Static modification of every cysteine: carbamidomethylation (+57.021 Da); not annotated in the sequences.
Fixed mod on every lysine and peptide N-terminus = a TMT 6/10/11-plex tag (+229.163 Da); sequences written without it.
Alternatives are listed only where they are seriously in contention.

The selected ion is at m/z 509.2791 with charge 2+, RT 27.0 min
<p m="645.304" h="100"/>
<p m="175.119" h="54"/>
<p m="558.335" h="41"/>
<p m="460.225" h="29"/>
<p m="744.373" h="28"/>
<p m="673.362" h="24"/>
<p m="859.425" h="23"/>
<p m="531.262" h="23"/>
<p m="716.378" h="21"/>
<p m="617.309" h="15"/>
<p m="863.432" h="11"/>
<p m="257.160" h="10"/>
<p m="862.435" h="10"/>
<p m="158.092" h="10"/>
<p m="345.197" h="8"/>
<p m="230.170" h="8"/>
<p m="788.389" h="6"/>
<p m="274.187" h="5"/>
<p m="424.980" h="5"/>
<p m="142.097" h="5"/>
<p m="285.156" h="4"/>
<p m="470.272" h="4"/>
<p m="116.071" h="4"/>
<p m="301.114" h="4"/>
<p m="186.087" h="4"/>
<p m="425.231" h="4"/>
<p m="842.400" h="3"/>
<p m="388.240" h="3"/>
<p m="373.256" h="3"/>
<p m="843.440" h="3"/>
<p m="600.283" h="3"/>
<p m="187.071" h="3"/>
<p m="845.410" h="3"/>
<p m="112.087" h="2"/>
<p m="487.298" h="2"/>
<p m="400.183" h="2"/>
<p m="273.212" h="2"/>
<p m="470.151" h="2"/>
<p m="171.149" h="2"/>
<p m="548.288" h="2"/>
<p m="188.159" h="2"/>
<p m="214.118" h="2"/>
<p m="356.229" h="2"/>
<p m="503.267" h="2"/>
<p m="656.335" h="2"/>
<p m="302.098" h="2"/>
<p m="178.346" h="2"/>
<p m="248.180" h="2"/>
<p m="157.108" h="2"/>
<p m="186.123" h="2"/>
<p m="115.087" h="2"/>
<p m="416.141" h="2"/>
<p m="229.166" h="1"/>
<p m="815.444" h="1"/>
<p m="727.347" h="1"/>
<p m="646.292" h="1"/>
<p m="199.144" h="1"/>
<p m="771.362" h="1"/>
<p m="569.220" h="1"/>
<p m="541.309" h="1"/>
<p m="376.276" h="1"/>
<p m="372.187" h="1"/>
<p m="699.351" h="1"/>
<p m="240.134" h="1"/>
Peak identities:
m/z 175.119: y1
m/z 274.187: y2
m/z 373.256: y3
m/z 487.298: y4
m/z 558.335: y5
m/z 673.362: y6
m/z 345.197: b1
m/z 460.225: b2
m/z 531.262: b3
m/z 645.304: b4
m/z 744.373: b5
m/z 843.440: b6
m/z 157.108: y1-H2O
m/z 158.092: y1-NH3
m/z 257.160: y2-NH3
m/z 356.229: y3-NH3
m/z 470.272: y4-NH3
m/z 541.309: y5-NH3
m/z 656.335: y6-NH3
m/z 727.347: b5-NH3
m/z 503.267: a3
m/z 617.309: a4
m/z 716.378: a5
m/z 815.444: a6
m/z 171.149: int(VV-CO)
m/z 186.087: int(AN)
m/z 186.123: int(NV-CO)
m/z 187.071: int(DA)
m/z 199.144: int(VV)
m/z 214.118: int(NV)
m/z 285.156: int(ANV)
m/z 301.114: int(DAN)
m/z 400.183: int(DANV)
m/z 112.087: immonium R-NH3
m/z 230.170: cleaved tag
Sequence: DDANVVR, probability 99%
PTMs: only the fixed ones | Formula: C39[13C]4H73N12[15N]O15 | Precursor error: -1.7 ppm | Matched intensity: 80% | Precursor neutral mass: 1016.544 Da | Specificity: one end was not made by the enzyme | Order not fixed by the main ion series: none

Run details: The study's record names Homo sapiens and Mus musculus. Sample conditions: material: patient-derived xenograft tumor; clinical group: ER-positive breast cancer; fraction: 04. Protein cleavage by trypsin. Spectra from LTQ Orbitrap, fragmentation method HCD.